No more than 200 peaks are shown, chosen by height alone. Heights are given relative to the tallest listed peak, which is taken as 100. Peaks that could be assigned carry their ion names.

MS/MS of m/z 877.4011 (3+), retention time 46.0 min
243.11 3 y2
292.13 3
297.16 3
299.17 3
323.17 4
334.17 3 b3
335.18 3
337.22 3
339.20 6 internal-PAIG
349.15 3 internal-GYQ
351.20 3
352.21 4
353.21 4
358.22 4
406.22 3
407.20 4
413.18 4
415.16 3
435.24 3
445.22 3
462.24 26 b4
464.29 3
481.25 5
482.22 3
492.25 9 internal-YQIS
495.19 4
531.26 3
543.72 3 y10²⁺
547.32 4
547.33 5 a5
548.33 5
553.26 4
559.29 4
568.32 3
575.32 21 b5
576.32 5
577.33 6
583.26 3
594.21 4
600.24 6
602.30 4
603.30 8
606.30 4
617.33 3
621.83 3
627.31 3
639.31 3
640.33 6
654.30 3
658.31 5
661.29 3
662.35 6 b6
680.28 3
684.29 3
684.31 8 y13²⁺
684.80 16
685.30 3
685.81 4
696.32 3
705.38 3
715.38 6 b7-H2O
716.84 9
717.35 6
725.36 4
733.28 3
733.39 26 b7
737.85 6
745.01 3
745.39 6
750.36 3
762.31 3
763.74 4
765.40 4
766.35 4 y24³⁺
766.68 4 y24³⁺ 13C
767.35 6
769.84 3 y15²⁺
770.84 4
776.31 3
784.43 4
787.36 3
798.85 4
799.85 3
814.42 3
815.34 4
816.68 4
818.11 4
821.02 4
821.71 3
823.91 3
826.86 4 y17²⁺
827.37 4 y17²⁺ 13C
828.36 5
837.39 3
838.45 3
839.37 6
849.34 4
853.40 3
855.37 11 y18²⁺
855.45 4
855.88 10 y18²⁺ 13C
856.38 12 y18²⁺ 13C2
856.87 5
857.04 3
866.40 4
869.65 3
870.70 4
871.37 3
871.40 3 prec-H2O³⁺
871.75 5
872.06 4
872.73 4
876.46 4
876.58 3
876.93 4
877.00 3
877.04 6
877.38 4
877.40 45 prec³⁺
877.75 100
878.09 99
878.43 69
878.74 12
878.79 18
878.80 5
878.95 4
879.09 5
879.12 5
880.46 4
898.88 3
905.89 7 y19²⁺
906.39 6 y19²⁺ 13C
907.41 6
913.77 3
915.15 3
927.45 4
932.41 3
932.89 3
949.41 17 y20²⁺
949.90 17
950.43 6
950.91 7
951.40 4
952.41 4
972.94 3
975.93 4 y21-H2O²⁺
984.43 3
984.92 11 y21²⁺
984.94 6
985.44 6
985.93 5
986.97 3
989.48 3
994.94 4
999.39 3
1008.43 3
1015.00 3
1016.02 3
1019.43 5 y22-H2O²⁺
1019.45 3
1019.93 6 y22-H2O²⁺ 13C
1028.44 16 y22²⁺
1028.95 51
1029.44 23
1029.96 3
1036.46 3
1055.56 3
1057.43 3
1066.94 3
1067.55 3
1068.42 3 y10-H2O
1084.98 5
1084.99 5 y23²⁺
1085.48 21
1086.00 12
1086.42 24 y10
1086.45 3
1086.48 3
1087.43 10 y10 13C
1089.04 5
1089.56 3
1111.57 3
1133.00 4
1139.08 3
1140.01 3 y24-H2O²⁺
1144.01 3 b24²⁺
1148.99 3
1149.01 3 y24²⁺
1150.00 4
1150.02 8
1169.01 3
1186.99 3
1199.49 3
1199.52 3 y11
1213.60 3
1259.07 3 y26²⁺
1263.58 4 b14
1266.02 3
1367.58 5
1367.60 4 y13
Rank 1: LGYQISASTGGGGNPAIGDNMSTHTSH
Estimated confidence: 90%
Close rivals: -
Modifications: none
Cleavages seen: 15 of 26
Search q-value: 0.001

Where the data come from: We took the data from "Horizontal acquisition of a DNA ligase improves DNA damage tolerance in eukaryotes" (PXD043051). Organism of origin: Adineta vaga. Recorded for this sample: material: whole animal soluble protein extract. The enzyme used for digestion was trypsin. The experiment used timsTOF Pro as its mass spectrometer.